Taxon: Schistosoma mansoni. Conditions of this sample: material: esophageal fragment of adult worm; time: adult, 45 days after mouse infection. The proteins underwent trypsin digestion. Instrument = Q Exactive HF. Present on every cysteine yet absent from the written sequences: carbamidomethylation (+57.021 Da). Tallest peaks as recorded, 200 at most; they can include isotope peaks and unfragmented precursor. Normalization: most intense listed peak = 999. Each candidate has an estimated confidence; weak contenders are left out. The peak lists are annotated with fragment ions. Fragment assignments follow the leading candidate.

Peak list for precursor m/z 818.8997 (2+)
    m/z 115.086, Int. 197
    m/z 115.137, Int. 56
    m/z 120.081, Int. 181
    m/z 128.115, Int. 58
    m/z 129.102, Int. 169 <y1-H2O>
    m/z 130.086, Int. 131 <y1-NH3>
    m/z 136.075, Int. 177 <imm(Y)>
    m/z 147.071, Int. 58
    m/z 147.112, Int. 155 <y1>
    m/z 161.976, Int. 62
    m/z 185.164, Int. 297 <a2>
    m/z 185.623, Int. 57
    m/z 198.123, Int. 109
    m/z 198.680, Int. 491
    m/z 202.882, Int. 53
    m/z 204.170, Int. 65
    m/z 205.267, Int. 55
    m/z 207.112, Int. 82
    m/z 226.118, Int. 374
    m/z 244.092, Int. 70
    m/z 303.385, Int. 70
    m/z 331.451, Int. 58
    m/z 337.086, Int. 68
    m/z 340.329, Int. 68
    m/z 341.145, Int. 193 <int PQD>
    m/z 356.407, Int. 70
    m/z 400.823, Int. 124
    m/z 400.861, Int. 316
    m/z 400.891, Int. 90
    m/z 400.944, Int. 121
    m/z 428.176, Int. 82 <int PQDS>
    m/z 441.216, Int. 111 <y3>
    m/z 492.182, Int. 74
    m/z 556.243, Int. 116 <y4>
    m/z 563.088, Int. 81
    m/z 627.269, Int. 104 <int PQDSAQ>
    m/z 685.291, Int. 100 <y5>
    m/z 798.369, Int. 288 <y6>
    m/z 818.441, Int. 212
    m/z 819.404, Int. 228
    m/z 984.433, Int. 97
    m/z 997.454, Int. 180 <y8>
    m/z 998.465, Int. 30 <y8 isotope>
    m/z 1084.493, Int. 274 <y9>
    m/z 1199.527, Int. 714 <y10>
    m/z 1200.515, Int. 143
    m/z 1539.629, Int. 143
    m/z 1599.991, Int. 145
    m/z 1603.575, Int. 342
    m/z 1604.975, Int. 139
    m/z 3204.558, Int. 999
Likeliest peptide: LVPQDSAQLEDMYK
Confidence: confident, 99%
Next best: none
Modified residues: none
Formula: C71H113N17O25S
Precursor mass error: +2.1 ppm
Cleavages seen: 8 of 13
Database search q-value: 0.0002
Protein: Methylosome subunit pICln (A0A3Q0KCS4)
Observed mass: 1635.785 Da